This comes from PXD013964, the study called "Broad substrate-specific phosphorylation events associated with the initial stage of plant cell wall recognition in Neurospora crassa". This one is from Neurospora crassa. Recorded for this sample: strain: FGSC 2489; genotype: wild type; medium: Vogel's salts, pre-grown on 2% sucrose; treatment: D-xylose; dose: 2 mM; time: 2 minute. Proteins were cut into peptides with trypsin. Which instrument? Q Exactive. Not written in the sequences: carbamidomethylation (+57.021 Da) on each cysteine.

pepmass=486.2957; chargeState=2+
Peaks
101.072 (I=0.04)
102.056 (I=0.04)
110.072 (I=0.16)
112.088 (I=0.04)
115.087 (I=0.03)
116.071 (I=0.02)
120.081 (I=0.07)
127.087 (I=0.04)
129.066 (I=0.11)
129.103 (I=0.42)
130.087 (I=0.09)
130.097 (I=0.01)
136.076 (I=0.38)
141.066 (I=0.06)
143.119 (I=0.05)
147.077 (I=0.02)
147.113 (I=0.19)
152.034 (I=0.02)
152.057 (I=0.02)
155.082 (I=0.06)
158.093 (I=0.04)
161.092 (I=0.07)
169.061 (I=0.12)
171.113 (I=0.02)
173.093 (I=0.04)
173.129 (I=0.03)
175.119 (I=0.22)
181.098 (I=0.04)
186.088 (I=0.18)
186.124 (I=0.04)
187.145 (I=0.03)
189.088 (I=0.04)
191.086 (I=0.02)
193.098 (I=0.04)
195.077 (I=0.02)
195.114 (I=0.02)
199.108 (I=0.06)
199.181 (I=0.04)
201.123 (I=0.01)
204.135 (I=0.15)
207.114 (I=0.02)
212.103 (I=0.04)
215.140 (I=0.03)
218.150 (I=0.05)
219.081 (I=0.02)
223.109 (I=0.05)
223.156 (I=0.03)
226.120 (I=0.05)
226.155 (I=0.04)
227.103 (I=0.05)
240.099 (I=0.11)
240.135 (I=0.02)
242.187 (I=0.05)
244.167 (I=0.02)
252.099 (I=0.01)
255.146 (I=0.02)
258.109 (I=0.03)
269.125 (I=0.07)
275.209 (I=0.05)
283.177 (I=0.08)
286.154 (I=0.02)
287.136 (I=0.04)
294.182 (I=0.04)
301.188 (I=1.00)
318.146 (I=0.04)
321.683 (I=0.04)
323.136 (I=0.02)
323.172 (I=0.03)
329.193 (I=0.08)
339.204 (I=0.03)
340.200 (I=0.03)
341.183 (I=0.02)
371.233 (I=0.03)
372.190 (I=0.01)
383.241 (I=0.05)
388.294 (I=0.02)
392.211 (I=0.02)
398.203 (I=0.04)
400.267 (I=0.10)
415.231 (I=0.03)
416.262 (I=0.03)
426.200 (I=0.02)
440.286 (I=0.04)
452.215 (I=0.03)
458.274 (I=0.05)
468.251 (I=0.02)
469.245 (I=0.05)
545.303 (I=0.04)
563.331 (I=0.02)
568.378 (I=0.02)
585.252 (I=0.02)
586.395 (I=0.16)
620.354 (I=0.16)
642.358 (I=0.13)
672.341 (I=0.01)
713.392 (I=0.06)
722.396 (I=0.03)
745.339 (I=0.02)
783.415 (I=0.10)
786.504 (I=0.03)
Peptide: GQTVPTIKK [0.99]
Chemical formula: C43H78N12O13 | Mass error: -4.4 ppm | Explained intensity: 22% | Cleavages seen: 6 of 8 | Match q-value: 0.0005 | Neutral mass: 970.577 Da | Stretches of unproven order: G1-Q2, P5-T6
Marked peaks: 129.10: y1-H2O+, 147.11: y1+, 186.09: b2+, 586.40: y5+, 169.06: b2-NH3+, 130.09: y1-NH3+, 269.13: b3-H2O+, 275.21: y2+, 101.07: imm(Q), 158.09: a2+, 287.14: b3+, 786.50: y7+, 568.38: y5-H2O+, 388.29: y3+